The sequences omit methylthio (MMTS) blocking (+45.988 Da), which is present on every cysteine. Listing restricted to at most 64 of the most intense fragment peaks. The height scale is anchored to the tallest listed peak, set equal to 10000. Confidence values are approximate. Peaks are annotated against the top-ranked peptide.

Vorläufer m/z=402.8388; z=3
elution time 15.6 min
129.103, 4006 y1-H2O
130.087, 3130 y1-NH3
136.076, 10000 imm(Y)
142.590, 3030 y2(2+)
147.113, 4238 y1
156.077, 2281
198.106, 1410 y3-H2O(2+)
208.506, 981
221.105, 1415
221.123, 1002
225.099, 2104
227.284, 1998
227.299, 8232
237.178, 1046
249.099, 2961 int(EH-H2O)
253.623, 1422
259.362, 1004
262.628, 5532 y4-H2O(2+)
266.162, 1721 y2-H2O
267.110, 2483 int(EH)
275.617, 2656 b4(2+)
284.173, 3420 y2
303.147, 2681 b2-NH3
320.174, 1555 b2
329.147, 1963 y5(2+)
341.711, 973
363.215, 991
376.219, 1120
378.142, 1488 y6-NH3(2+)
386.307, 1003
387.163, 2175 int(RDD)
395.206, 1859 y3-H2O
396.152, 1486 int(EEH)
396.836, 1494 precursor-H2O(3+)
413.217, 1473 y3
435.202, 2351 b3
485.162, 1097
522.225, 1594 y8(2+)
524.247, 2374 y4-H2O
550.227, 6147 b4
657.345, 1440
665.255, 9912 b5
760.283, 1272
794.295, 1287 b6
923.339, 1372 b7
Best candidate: YRDDDEEHK
Estimated probability: 0.99
Other possibilities: none found
Modified residues: none
Chemical formula: C49H71N15O21
Calculated mass: 1205.4949 Da
Explained intensity: 74%
Cleavages seen: 8 of 8
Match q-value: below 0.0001
Protein match: 24-methylenesterol C-methyltransferase 3 (SMT3, Q94JS4)
Neutral mass: 1205.495 Da

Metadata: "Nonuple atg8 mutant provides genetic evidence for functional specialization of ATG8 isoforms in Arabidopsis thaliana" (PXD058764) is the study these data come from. This one is from Arabidopsis thaliana. Seedlings in ½ MS or nitrogen-free ½ MS overnight, 50 µM biotin 1 h; streptavidin pull-down, on-bead trypsin digestion; nanoLC C18 120 min gradient, Orbitrap Exploris 480 DDA with FAIMS (CV −45/−60/−75 V). Sample conditions: strain: Col-0; material: seedlings, 7-day-old; extract: streptavidin pull-down of biotinylated proteins, on-bead trypsin digest. Protein cleavage by trypsin. Fragmentation by HCD; spectra measured on Orbitrap Exploris 480.